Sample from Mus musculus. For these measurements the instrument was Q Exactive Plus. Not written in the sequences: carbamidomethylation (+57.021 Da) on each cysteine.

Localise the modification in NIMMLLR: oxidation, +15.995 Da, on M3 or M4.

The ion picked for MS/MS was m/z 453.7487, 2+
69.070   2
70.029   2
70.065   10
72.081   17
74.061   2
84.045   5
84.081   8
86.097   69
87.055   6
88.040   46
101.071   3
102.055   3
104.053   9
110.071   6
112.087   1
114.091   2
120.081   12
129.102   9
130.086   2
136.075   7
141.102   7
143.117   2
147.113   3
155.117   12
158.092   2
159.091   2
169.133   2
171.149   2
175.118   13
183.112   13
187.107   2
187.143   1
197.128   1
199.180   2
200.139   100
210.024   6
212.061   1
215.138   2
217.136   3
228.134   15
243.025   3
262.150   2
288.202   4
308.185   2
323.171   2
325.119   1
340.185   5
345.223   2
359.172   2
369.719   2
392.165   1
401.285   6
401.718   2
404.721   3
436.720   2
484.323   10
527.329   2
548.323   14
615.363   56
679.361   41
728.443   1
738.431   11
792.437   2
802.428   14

The modification is located at M4, i.e. NIMM(+15.99)LLR. The evidence from b(3) at 359.172 and y(4) at 548.323 fits M4 and not M3.

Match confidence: secure, 99%
Annotated peaks:
86.097 Imm-L/I
87.055 a(1)
104.053 Imm-M
112.087 Imm-R-NH3
158.092 y(1)-NH3
175.118 y(1)
200.139 a(2)
228.134 b(2)
288.202 y(2)
308.185 y(5)-CH4SO 2+
340.185 y(5) 2+
359.172 b(3)
392.165 internal-IMM(+15.99)
401.285 y(3)
484.323 y(4)-CH4SO
548.323 y(4)
615.363 y(5)-CH4SO
679.361 y(5)
728.443 y(6)-CH4SO
792.437 y(6)